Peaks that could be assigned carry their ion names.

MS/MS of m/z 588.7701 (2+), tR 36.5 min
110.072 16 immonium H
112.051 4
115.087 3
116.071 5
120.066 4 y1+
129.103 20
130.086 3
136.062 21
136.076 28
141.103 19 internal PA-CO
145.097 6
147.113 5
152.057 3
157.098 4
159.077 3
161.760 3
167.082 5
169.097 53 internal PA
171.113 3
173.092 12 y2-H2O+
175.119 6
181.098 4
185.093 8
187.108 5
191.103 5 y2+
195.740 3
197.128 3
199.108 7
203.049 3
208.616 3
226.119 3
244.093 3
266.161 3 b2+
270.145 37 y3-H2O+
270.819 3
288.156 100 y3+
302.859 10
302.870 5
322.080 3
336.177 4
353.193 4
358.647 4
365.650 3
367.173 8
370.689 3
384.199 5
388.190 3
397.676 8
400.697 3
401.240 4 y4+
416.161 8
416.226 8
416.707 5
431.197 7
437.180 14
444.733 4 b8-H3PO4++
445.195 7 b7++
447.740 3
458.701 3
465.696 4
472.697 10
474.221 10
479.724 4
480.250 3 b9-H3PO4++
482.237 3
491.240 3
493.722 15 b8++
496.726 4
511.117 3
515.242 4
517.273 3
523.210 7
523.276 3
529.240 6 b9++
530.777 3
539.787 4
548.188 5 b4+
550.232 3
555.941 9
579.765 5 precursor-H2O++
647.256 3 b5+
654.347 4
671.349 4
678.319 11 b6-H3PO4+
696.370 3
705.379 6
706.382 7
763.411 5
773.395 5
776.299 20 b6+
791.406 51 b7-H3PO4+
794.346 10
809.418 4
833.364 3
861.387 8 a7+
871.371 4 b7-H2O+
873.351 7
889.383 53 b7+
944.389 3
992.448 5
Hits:
  HKS[Phospho]DVEIPAT (0.99)
PTMs: phosphorylation on S3 | Elemental formula: C47H78N13O20P | Calculated mass: 1175.5224 Da | Mass error: +2.8 ppm | Explained intensity: 52% | Taxon: Homo sapiens | Observed mass: 1175.526 Da | Peptide ends: one end was not made by the enzyme

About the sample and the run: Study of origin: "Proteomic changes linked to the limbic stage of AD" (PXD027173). The origin of the sample is Homo sapiens. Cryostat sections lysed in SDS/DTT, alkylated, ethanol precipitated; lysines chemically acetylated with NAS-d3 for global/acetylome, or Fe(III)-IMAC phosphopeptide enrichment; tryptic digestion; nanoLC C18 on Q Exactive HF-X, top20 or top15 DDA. Sample conditions: material: brain tissue, entorhinal cortex; clinical group: Alzheimer's disease (Braak stage III-IV); extract: Fe(III)-IMAC phosphopeptide enrichment. Protein digestion was performed with trypsin. The spectra were recorded with HCD fragmentation.